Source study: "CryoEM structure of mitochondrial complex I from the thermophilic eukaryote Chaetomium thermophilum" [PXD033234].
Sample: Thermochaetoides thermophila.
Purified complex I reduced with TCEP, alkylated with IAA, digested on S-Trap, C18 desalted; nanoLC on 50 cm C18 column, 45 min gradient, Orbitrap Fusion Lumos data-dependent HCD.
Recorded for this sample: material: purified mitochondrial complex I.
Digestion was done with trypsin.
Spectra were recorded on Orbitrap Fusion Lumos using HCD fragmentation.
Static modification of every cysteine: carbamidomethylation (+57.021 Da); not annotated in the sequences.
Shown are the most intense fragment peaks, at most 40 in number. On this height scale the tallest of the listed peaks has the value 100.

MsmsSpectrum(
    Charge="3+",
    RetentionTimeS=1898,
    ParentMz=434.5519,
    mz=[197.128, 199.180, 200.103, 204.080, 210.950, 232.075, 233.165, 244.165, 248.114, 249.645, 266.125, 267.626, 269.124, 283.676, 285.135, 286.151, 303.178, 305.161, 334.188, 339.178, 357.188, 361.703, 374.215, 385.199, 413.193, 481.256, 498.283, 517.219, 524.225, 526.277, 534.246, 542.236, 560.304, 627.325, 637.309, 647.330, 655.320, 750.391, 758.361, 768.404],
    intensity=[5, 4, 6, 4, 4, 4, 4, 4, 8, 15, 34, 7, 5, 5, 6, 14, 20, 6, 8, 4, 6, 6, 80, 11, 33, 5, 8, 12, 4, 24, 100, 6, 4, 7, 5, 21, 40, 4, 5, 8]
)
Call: GAHFIELCAQR
Confidence: almost certain
Elemental formula: C56H88N18O16S
Calculated monoisotopic mass: 1300.6346 Da
Error: -0.6 ppm
Matched intensity: 84%
Cleavages seen: 7 of 10
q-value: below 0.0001
Protein: methylcrotonoyl-CoA carboxylase (CTHT_0013320, G0S1E6)
Protein positions: 444-454
Stretches of unproven order: G1-H3, Q10-R11
Assigned peaks: 303.178: y2 | 374.215: y3 | 534.246: y4 | 267.626: y4++ | 647.330: y5 | 266.125: b3 | 413.193: b4 | 526.277: b5 | 655.320: b6 | 768.404: b7 | 286.151: y2-NH3 | 357.188: y3-NH3 | 517.219: y4-NH3 | 758.361: y6-H2O | 248.114: b3-H2O | 637.309: b6-H2O | 750.391: b7-H2O | 385.199: a4 | 498.283: a5 | 627.325: a6 | 200.103: internal AQ | 204.080: internal CA-CO | 232.075: internal CA | 285.135: internal HF